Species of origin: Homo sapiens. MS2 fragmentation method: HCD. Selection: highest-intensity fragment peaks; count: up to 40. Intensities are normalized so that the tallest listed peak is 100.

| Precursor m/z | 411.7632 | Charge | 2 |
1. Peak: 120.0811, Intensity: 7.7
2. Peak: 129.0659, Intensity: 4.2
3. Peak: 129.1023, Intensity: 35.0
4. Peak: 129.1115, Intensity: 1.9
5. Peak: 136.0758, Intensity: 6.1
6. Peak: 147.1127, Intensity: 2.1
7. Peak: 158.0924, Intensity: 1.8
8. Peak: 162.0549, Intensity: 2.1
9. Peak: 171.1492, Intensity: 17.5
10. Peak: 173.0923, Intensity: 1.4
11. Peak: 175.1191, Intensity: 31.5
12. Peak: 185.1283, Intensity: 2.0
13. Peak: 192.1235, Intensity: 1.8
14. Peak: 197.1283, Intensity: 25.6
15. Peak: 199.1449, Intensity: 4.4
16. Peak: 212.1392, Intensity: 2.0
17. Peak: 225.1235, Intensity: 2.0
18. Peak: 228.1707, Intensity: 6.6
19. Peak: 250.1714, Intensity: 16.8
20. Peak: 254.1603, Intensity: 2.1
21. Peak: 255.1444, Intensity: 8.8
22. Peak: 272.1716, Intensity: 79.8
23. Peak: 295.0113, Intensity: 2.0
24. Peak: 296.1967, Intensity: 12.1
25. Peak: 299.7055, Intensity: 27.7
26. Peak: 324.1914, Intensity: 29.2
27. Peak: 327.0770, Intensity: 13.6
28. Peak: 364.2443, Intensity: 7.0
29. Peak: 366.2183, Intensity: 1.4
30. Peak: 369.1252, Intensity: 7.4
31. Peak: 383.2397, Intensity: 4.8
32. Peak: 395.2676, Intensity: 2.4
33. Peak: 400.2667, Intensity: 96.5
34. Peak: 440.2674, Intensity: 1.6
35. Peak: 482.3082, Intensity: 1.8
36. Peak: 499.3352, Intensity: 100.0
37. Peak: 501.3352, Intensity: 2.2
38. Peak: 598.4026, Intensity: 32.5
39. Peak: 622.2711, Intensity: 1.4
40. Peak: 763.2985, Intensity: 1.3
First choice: [Gln->pyro-Glu]-QIVVKPR
Reliability: 0.99
Lower-ranked matches: n/a
Elemental formula: C38H67N11O9; Precursor error: -0.6 ppm; Backbone bonds with an ion: 5 of 6; Species: Homo sapiens; Observed mass: 821.512 Da
Peak assignments:
- 499.3352: y4
- 400.2667: y3
- 272.1716: y2
- 598.4026: y5
- 175.1191: y1
- 324.1914: b3
- 299.7055: y5++
- 197.1283: a2
- 171.1492: int VV-CO
- 250.1714: y4++
- 296.1967: a3
- 255.1444: y2-NH3
- 228.1707: int VK
- 383.2397: y3-NH3
- 199.1449: int VV
- 254.1603: y2-H2O
- 225.1235: b2
- 482.3082: y4-NH3
- 158.0924: y1-NH3